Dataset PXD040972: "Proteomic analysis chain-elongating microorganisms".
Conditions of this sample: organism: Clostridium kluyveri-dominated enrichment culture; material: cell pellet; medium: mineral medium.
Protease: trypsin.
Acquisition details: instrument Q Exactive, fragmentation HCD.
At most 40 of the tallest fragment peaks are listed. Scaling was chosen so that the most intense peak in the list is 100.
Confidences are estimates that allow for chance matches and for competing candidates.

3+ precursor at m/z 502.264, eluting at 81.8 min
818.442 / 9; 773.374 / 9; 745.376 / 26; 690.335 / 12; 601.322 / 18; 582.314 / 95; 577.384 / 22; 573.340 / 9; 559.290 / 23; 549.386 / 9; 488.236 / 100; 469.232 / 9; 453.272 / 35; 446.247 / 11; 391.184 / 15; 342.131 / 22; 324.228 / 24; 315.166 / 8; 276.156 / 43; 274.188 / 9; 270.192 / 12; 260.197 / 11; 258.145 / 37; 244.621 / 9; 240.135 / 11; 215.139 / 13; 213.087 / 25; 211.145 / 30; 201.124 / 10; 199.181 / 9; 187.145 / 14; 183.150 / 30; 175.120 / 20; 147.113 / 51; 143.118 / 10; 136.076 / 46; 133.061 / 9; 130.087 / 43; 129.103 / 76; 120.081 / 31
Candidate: unassigned